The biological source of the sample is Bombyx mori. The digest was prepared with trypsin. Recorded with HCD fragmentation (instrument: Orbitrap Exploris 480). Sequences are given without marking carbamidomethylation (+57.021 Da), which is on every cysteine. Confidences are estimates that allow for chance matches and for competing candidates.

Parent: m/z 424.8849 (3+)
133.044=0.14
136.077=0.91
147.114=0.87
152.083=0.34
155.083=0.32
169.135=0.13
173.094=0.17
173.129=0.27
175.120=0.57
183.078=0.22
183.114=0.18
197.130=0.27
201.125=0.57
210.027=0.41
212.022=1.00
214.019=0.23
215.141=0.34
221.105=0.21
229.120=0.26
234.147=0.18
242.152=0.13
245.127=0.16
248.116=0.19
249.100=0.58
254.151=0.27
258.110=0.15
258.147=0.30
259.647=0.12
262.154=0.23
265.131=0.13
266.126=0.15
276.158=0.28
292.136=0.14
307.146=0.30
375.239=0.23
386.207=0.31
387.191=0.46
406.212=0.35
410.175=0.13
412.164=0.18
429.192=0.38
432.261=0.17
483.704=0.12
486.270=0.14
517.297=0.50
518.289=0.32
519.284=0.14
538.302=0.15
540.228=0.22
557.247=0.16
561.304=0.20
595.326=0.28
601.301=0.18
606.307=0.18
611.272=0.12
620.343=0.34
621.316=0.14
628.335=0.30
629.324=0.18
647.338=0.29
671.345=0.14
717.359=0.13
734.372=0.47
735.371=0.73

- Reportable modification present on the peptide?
  Nope.

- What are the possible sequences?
  * QHYQAQIQEK | confident

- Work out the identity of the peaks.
  136.077 immonium Y, 147.114 y1, 248.116 b2-H2O, 249.100 b2-NH3, 258.147 y2-H2O, 266.126 b2, 276.158 y2, 386.207 y3-H2O, 387.191 y3-NH3, 412.164 b3-NH3, 429.192 b3, 517.297 y4, 540.228 b4-NH3, 557.247 b4, 611.272 b5-NH3, 628.335 y5-NH3

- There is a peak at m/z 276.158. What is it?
  The ion at m/z 276.158 is y2, corresponding to the last 2 residues (EK), charge 1+.

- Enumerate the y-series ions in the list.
  y1, y2 and y4.

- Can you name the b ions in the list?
  b2, b3 and b4.